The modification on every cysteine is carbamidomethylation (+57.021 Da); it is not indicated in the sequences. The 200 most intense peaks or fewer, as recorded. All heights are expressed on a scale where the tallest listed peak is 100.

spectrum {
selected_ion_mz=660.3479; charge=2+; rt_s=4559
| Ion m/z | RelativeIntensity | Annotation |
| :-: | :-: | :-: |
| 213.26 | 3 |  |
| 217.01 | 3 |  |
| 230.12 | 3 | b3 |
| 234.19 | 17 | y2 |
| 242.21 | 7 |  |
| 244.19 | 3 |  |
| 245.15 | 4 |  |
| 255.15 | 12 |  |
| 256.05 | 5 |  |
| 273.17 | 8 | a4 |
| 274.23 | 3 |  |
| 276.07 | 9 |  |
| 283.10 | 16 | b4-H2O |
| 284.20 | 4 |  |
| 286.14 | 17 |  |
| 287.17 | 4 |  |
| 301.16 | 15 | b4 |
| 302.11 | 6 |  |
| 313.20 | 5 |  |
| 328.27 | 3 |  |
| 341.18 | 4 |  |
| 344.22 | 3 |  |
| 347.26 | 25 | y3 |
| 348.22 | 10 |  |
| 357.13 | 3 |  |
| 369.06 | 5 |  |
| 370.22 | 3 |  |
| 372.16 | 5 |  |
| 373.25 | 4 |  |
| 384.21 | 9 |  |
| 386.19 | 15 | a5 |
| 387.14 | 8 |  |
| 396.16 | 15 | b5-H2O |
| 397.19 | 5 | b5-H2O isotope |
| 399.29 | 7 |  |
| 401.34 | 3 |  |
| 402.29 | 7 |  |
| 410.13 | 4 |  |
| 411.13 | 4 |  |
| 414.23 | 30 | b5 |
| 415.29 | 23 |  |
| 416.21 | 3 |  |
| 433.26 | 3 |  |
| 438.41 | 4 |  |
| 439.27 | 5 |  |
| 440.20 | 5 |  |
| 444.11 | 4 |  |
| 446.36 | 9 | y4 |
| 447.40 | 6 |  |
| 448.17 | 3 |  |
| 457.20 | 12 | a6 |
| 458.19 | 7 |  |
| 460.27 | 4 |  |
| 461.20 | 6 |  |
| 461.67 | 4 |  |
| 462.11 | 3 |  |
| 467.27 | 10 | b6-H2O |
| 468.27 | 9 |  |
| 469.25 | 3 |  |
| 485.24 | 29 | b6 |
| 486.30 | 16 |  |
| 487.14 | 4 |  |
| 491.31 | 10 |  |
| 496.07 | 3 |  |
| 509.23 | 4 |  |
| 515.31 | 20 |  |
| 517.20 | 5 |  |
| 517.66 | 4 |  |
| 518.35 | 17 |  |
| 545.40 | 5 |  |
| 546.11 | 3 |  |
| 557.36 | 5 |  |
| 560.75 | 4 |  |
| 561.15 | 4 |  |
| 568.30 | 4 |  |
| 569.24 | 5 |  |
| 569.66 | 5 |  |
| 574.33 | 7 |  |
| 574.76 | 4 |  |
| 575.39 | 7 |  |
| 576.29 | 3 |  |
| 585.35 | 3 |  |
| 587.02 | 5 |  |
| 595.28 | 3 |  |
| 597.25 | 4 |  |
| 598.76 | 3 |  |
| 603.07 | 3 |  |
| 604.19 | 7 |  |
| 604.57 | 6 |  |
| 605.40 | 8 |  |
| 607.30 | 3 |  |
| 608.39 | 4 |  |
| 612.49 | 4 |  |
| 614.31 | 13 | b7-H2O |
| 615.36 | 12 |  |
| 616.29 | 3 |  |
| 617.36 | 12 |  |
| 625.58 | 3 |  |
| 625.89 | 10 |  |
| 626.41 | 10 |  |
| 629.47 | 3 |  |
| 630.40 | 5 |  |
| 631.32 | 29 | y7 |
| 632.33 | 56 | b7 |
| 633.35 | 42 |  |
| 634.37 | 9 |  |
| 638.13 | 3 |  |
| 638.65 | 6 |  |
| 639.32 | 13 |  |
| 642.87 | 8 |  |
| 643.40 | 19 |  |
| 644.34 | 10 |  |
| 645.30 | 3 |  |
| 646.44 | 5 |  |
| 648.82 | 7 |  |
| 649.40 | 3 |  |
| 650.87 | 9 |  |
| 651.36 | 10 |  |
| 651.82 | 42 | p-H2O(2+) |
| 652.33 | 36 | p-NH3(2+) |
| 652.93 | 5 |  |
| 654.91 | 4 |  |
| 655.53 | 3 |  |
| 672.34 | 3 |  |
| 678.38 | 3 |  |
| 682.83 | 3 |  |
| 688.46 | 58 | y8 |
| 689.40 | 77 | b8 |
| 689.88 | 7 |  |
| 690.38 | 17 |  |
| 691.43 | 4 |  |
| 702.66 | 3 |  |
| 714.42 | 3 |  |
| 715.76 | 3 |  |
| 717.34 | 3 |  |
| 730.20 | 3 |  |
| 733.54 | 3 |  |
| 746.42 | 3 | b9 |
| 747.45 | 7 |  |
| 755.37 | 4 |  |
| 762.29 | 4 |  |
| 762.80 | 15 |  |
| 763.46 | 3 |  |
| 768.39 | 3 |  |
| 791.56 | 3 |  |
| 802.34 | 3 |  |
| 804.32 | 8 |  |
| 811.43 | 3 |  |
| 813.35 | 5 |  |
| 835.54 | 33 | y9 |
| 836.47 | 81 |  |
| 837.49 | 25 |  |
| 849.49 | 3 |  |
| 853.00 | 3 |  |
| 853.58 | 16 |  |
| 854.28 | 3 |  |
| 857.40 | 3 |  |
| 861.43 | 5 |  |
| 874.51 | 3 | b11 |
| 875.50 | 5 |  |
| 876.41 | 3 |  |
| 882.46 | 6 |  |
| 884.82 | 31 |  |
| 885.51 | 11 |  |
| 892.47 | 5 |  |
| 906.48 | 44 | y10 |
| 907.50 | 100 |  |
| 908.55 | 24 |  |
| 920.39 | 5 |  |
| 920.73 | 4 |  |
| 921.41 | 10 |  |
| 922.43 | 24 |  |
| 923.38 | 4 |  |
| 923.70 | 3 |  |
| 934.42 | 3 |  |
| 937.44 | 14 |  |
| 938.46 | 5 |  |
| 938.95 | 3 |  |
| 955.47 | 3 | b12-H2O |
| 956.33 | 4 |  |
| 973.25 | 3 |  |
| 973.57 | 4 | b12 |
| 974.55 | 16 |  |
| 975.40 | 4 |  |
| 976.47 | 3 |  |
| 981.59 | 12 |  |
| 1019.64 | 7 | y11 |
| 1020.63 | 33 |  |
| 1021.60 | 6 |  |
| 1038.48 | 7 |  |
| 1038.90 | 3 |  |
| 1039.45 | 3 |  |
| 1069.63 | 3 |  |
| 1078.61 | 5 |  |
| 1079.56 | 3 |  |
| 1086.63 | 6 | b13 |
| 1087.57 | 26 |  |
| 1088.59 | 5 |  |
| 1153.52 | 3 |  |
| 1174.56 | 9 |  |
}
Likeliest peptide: GDGAIAFGGGAVLSK
Est. probability: 0.99
Mods: none
Calculated monoisotopic mass: 1318.6881 Da
Matched intensity: 32%
Cleavages seen: 10 of 14
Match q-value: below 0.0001
Neutral mass: 1318.681 Da

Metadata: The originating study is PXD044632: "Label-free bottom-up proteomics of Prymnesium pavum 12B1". The sample originates from Prymnesium parvum. Conditions of this sample: strain: 12B1; material: lyophilized cell pellet; extract: tryptic peptides (urea/SDS lysate). enzyme=trypsin. Run on Orbitrap Fusion, fragmented with CID. Expect fragment mass errors of up to 0.5 m/z.